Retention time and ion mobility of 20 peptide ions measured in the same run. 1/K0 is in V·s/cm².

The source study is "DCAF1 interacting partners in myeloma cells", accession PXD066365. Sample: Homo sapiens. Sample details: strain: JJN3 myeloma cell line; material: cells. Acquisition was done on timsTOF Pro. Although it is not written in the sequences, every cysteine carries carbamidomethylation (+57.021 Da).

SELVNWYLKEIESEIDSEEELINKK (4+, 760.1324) RT 113.0 min; 1/K0 = 0.967
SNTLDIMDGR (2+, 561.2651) RT 59.8 min; 1/K0 = 0.851
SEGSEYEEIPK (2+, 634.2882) RT 47.7 min; 1/K0 = 0.911
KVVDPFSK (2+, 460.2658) RT 39.7 min; 1/K0 = 0.789
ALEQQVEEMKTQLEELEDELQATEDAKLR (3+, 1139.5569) RT 110.6 min; 1/K0 = 1.265
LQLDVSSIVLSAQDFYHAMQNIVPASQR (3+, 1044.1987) RT 118.1 min; 1/K0 = 1.047
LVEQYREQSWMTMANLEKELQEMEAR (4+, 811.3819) RT 104.7 min; 1/K0 = 0.979
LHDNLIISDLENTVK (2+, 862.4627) RT 89.4 min; 1/K0 = 1.082
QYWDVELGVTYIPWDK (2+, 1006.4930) RT 108.1 min; 1/K0 = 1.176
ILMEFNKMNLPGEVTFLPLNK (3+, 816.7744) RT 105.3 min; 1/K0 = 0.939
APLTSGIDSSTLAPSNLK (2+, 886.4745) RT 77.2 min; 1/K0 = 1.107
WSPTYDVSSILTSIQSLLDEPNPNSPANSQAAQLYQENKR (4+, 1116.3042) RT 117.6 min; 1/K0 = 1.011
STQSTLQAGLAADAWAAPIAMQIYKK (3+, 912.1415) RT 101.8 min; 1/K0 = 1.121
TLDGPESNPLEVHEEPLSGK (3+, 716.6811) RT 70.2 min; 1/K0 = 0.918
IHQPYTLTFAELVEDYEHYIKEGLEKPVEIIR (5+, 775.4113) RT 112.6 min; 1/K0 = 1.021
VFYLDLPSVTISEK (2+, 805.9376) RT 100.7 min; 1/K0 = 1.061
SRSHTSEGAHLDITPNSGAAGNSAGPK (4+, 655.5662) RT 38.3 min; 1/K0 = 0.927
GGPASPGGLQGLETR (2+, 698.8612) RT 56.6 min; 1/K0 = 0.948
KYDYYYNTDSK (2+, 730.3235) RT 40.9 min; 1/K0 = 0.969
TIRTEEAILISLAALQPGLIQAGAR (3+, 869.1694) RT 109.4 min; 1/K0 = 1.121